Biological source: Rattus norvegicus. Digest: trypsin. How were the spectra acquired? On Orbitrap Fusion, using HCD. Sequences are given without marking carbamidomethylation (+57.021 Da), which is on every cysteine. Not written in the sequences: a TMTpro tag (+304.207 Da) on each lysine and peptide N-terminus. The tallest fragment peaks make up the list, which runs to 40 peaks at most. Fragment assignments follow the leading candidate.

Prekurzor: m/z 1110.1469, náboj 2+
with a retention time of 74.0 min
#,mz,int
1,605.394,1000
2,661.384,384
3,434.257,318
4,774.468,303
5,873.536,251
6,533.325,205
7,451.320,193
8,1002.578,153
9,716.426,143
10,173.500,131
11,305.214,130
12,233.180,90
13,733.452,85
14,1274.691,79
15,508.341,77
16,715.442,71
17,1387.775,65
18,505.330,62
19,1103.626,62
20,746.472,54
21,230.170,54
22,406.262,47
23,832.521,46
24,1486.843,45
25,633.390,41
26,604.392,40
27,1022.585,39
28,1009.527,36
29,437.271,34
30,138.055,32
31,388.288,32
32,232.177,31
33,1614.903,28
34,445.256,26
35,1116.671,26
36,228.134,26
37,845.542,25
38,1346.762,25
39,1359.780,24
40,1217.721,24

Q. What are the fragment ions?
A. 605.394 [y3], 661.384 [b3], 434.257 [b1], 774.468 [b4], 873.536 [b5], 533.325 [b2], 451.320 [y1], 1002.578 [b6], 716.426 [y4-NH3], 305.214 [intact tag], 733.452 [y4], 1274.691 [b10], 508.341 [y2], 715.442 [y4-H2O], 1387.775 [b11], 505.330 [a2], 1103.626 [b7], 746.472 [a4], 406.262 [a1], 832.521 [y5], 1486.843 [b12], 633.390 [a3], 1614.903 [b13], 1116.671 [y9], 228.134 [int(VQ)], 845.542 [a5], 1346.762 [y11], 1359.780 [a11], 1217.721 [y10]

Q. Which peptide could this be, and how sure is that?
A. EVQLVETGGGLVQPGK 99%

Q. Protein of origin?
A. Ig-like domain-containing protein (A0ABK0LW85), residues 1 to 16.